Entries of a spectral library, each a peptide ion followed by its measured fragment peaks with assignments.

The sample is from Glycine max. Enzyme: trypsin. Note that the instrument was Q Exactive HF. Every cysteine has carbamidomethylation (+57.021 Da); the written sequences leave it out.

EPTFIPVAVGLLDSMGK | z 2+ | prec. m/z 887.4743
1186.652=100 y12+; 429.213=63; 221.129=41 internal TF-CO; 457.207=37 b4-H2O+; 310.139=32 b3-H2O+;
820.421=25 y8+; 411.203=23; 268.166=21 internal PVA; 990.528=19 y10+; 439.200=19;
133.060=18; 475.222=18 b4+; 537.236=15 y5+; 282.146=15; 346.176=15 internal PTF;
215.139=14; 779.366=14; 650.318=14 y6+; 274.189=11; 209.092=9 b2-H2O+;
551.262=9; 169.133=9 internal PV-CO; 422.206=9 y4+; 292.129=8; 199.108=8 a2+;
249.123=8 internal TF; 878.435=7; 197.129=7 internal PV; 252.134=7; 560.309=7 a5+;
246.145=7; 1299.727=7 y13+; 765.457=6; 588.305=6 b5+; 664.343=6;
328.156=6 b3+; 367.236=6 internal PVAV; 187.144=6; 437.219=6; 203.117=6;
1090.586=6; 212.103=6; 270.145=6; 774.420=5 y15++; 447.228=5;
136.075=5; 229.117=5 internal LD; 650.421=5; 181.097=5; 339.241=5;
159.091=4; 334.218=4; 141.102=4; 233.164=4; 228.134=4 internal AVG;
201.125=4 internal LD-CO; 129.102=4 y1-H2O+; 199.179=4; 252.109=4; 171.113=3 internal VA;
166.623=3; 130.065=3; 157.070=3; 129.065=3
Assignment confidence: confident, 99%

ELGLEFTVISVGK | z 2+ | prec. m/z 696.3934
215.139=100 a2+; 243.134=62 b2+; 390.235=36 y4+; 204.134=35 y2+; 225.123=34 b2-H2O+;
120.081=33 imm(F); 388.219=31; 143.118=28 internal LG-CO; 300.155=26 b3+; 197.128=22;
850.503=19 y8+; 475.252=18; 503.319=17 y5+; 367.234=17; 171.113=17 internal LG;
979.546=16 y9+; 703.433=16 y7+; 102.055=16 a1+; 129.102=16 y1-H2O+; 136.076=13;
201.123=13 internal TV; 254.150=12; 303.202=12 y3+; 602.388=10 y6+; 1149.652=10 y11+;
147.113=10 y1+; 735.402=10; 356.219=8; 110.072=8; 395.228=8 b4-H2O+;
185.128=7; 175.118=7; 282.145=7 b3-H2O+; 201.087=7; 834.480=7;
417.212=7; 185.092=7; 588.336=7; 459.225=6; 314.170=6;
130.065=6; 159.091=6; 186.122=6 y2-H2O+; 524.270=6 b5-H2O+; 1035.554=6;
385.242=6; 157.133=6; 1034.552=5; 330.182=5; 183.149=5;
477.233=5 internal EFTV; 185.164=5; 249.123=5 internal FT; 173.129=5 internal TV-CO; 183.113=5 internal TV-H2O;
229.118=5; 629.328=5; 211.145=4; 157.097=4 internal VG; 129.066=4;
1148.616=4; 1147.606=4; 829.413=4; 130.086=4 y1-NH3+
Assignment confidence: confident, 99%

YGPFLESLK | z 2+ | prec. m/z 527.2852
136.076=100 imm(Y); 120.081=44 imm(F); 86.097=41 imm(L/I); 217.133=20 internal PF-CO; 589.355=20 y5+;
147.113=19 y1+; 129.102=19 y1-H2O+; 736.423=18 y6+; 191.118=17; 84.081=16 imm(K-NH3);
347.229=12 y3+; 127.087=11 internal GP-CO; 890.497=11 y8+; 130.086=10 y1-NH3+; 155.082=10 internal GP;
417.242=9 y7++; 245.128=9 internal PF; 476.271=9 y4+; 193.097=8 a2+; 159.091=8;
110.072=8; 833.480=8 y7+; 221.092=7 b2+; 130.065=7; 84.045=6 imm(E-H2O);
148.076=6; 260.197=5 y2+; 219.113=5; 302.149=4 internal GPF; 91.055=4;
834.459=4; 147.044=4; 119.049=4; 175.118=4; 102.056=4 imm(E);
330.164=4 internal LES; 101.071=3; 487.252=3 internal PFLE; 705.386=3; 358.212=3 internal PFL;
173.128=3 internal SL-CO; 458.258=3 y4-H2O+; 156.077=3; 118.068=3; 574.288=3 internal PFLES;
87.056=3; 143.118=3; 519.312=3; 244.166=3; 448.275=2;
74.061=2; 312.156=2 internal LES-H2O; 201.123=2 internal SL; 835.429=2; 243.135=2 internal LE;
261.160=2 internal FL; 116.071=2; 171.149=2; 691.350=2; 170.060=2;
249.123=2; 233.165=2 internal FL-CO; 199.107=1; 492.256=1
Assignment confidence: confident, 99%

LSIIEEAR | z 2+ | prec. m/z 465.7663
86.097=100 imm(L/I); 617.324=17 y5+; 173.128=15 a2+; 504.239=13 y4+; 72.081=11;
70.066=11; 246.156=10 y2+; 201.123=10 b2+; 175.119=9 y1+; 199.180=8 internal II-CO;
817.439=8 y7+; 730.406=7 y6+; 120.081=6; 129.102=6; 84.081=6;
136.075=4; 296.196=4 b3-H2O+; 375.198=4 y3+; 147.112=3; 110.071=3;
227.175=3 internal II; 105.066=3; 216.098=3; 185.164=3; 158.092=2 y1-NH3+;
84.045=2 imm(E-H2O); 183.112=2 b2-H2O+; 130.086=2; 69.071=2; 229.130=2 y2-NH3+;
187.144=2; 243.132=2 internal IE; 74.061=2; 713.471=2; 186.124=2;
155.118=2; 102.055=1 imm(E); 186.087=1; 183.149=1; 215.139=1 internal IE-CO;
141.065=1; 101.071=1; 125.107=1; 159.092=1; 87.056=1;
600.380=1; 173.092=1; 104.053=1; 88.040=1; 112.087=1 imm(R-NH3);
143.117=1
Assignment confidence: confident, 99%